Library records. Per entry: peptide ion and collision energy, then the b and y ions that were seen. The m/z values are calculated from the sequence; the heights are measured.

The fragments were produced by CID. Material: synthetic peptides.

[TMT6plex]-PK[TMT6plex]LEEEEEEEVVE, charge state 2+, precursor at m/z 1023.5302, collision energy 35
592.850 : 2 <b6 2+>
657.371 : 4 <b7 2+>
721.893 : 5 <b8 2+>
786.414 : 17 <b9 2+>
850.935 : 100 <b10 2+>
900.469 : 98 <b11 2+>
926.608 : 2 <b4>
950.004 : 41 <b12 2+>
991.410 : 1 <y8>
1055.650 : 1 <b5>
1184.693 : 1 <b6>
1313.735 : 1 <b7>
1442.778 : 1 <b8>
1571.820 : 1 <b9>
1700.863 : 1 <b10>

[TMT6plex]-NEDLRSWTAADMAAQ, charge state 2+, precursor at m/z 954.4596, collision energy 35
344.213 : 2 <b1>
473.256 : 4 <b2>
565.793 : 1 <b7 2+>
588.283 : 42 <b3>
616.317 : 2 <b8 2+>
651.836 : 3 <b9 2+>
687.354 : 6 <b10 2+>
701.367 : 3 <b4>
718.335 : 2 <y13 2+>
744.868 : 100 <b11 2+>
778.340 : 1 <y8>
810.388 : 23 <b12 2+>
845.906 : 47 <b13 2+>
857.468 : 4 <b5>
881.425 : 67 <b14 2+>
1130.579 : 6 <b7>
1231.627 : 1 <b8>
1302.664 : 4 <b9>
1320.636 : 24 <y12>
1373.701 : 2 <b10>
1435.663 : 1 <y13>
1488.728 : 4 <b11>
1619.769 : 1 <b12>
1690.806 : 1 <b13>

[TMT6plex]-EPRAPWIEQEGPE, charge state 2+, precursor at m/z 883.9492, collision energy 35
302.135 : 3 <y3>
359.213 : 20 <b1>
431.177 : 2 <y4>
483.772 : 3 <b6 2+>
540.314 : 5 <b7 2+>
559.236 : 2 <y5>
604.835 : 22 <b8 2+>
612.367 : 6 <b3>
668.864 : 29 <b9 2+>
683.404 : 7 <b4>
688.278 : 2 <y6>
704.846 : 1 <y12 2+>
733.385 : 100 <b10 2+>
761.896 : 55 <b11 2+>
780.457 : 1 <b5>
801.362 : 2 <y7>
810.423 : 18 <b12 2+>
966.536 : 9 <b6>
1079.620 : 15 <b7>
1084.495 : 5 <y9>
1155.532 : 3 <y10>
1208.662 : 20 <b8>
1311.633 : 1 <y11>
1336.721 : 9 <b9>
1408.686 : 45 <y12>
1465.764 : 10 <b10>
1522.785 : 11 <b11>

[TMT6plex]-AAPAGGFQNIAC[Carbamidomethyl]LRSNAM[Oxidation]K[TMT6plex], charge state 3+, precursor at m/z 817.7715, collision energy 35
301.207 : 14 <b1>
372.244 : 29 <b2>
795.423 : 57 <y5>
1040.535 : 100 <y17 2+>
1043.547 : 14 <b9>
1076.054 : 29 <y18 2+>

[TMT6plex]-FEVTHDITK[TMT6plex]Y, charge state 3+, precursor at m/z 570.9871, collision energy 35
422.232 : 12 <b5 2+>
479.745 : 100 <b6 2+>
503.282 : 9 <y6 2+>
506.281 : 5 <b2>
536.287 : 19 <b7 2+>
539.339 : 13 <y2>
553.806 : 2 <y7 2+>
586.811 : 6 <b8 2+>
603.340 : 2 <y8 2+>
605.350 : 4 <b3>
640.387 : 38 <y3>
706.397 : 15 <b4>
753.471 : 17 <y4>
843.456 : 1 <b5>
868.498 : 15 <y5>

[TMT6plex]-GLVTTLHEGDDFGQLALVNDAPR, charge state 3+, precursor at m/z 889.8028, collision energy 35
272.172 : 6 <y2>
287.192 : 3 <b1>
343.209 : 35 <y3>
400.276 : 6 <b2>
458.236 : 10 <y4>
476.295 : 5 <b7 2+>
499.344 : 13 <b3>
540.816 : 35 <b8 2+>
548.809 : 3 <y10 2+>
572.279 : 52 <y5>
577.320 : 3 <y11 2+>
600.392 : 11 <b4>
671.347 : 60 <y6>
701.440 : 35 <b5>
708.367 : 3 <y13 2+>
757.888 : 50 <b12 2+>
765.881 : 5 <y14 2+>
784.431 : 68 <y7>
814.524 : 73 <b6>
850.428 : 73 <b14 2+>
855.468 : 100 <y8>
858.913 : 32 <y16 2+>
906.970 : 58 <b15 2+>
927.442 : 31 <y17 2+>
942.489 : 69 <b16 2+>
951.582 : 31 <b7>
968.552 : 61 <y9>
983.984 : 3 <y18 2+>
1034.508 : 11 <y19 2+>
1048.565 : 29 <b18 2+>
1080.625 : 16 <b8>
1085.032 : 3 <y20 2+>
1096.611 : 18 <y10>
1134.566 : 6 <y21 2+>
1137.646 : 6 <b9>
1153.632 : 61 <y11>
1163.100 : 82 <b20 2+>
1198.618 : 32 <b21 2+>
1247.145 : 6 <b22 2+>
1252.673 : 5 <b10>
1300.701 : 39 <y12>
1367.700 : 6 <b11>
1415.728 : 19 <y13>
1514.769 : 3 <b12>
1530.755 : 8 <y14>
1571.790 : 3 <b13>
1587.776 : 24 <y15>
1699.849 : 5 <b14>
1716.819 : 11 <y16>

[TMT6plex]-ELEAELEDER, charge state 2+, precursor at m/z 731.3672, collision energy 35
304.162 : 52 <y2>
331.161 : 2 <y5 2+>
359.213 : 7 <b1>
419.188 : 5 <y3>
472.297 : 4 <b2>
548.231 : 1 <y4>
601.339 : 15 <b3>
661.315 : 13 <y5>
672.377 : 7 <b4>
790.358 : 2 <y6>
801.419 : 23 <b5>
861.395 : 12 <y7>
914.503 : 8 <b6>
990.437 : 5 <y8>
1043.546 : 15 <b7>
1103.521 : 9 <y9>
1158.573 : 100 <b8>
1287.615 : 10 <b9>